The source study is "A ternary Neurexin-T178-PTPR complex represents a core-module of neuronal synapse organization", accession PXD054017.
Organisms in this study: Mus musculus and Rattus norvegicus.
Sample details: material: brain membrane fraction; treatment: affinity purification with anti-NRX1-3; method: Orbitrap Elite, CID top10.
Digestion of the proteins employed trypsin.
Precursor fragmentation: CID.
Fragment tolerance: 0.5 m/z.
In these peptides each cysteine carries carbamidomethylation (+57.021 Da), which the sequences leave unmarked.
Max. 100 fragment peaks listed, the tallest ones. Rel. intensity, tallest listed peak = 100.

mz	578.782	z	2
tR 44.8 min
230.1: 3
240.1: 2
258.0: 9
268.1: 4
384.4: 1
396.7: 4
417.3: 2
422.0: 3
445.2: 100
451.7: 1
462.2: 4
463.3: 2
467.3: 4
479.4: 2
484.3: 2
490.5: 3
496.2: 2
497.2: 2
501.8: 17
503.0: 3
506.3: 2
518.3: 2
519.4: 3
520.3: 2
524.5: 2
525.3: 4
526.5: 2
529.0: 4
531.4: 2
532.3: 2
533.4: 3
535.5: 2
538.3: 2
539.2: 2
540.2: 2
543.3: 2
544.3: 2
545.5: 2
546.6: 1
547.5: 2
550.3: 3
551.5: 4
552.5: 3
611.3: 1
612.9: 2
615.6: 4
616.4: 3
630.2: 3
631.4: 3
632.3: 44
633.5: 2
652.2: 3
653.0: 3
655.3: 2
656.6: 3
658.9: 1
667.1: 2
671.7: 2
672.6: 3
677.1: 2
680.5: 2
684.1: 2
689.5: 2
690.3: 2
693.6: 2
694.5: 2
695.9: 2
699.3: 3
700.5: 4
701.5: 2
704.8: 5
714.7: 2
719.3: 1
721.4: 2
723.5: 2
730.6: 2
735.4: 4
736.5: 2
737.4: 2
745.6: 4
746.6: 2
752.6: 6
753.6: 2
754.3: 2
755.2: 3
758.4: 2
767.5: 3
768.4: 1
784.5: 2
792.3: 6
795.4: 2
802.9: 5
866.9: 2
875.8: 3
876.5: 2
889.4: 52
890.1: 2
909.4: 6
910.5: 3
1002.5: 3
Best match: GPLPCPLCSR
Est. probability: 99%
Elemental formula: C48H81N15O14S2; Neutral mass: 1155.549 Da; Residues whose order the peaks leave open: G1-P2, P6-L7, C8-R10
Annotated peaks:
240.1,a3
268.1,b3
445.2,y7²⁺
501.8,y8²⁺
525.3,b5
632.3,y5
633.5,y5+i
735.4,b7
736.5,b7+i
792.3,y6
889.4,y7
1002.5,y8